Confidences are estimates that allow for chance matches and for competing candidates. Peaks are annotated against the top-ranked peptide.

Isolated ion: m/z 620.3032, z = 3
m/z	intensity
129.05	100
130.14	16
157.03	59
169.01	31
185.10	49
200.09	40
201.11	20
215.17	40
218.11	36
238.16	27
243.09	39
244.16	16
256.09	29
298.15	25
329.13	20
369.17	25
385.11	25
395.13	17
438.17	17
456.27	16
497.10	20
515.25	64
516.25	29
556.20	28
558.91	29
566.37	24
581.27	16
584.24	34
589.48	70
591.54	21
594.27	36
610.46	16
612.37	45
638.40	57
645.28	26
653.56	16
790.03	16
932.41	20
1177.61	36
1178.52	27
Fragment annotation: 218.11 y2; 515.25 y5; 612.37 y6; 638.40 y12^2; 591.54 y17^3; 185.10 b2; 256.09 b3; 385.11 b4; 456.27 b5; 584.24 b6; 129.05 y1-H2O; 200.09 y2-H2O; 329.13 y3-H2O; 594.27 y6-H2O; 1177.61 y12-H3PO4; 589.48 y12-H3PO4^2; 653.56 y13-H3PO4^2; 238.16 b3-H2O; 438.17 b5-H2O; 157.03 a2; 556.20 a6; 558.91 y16^3 or y17-H3PO4^3; 516.25 y5 iso1; 1178.52 y12-H3PO4 iso1
Rank 1: SPAEAKS(ph)PAEAKPPAEAK (0.45) / SPAEAKPPAEAKS(ph)PAEAK (0.40)
More than one sequence is compatible with the scan.
Observed mass: 1857.888 Da

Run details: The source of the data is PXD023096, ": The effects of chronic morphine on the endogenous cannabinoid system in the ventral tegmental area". Material from Rattus norvegicus was analysed. The sample: strain: Sprague Dawley; material: ventral tegmental area tissue; extract: RIPA lysate, SDS-PAGE in-gel trypsin digest. Instrument used: Orbitrap Fusion Lumos. MS2 resolution: low (0.5 m/z tolerance).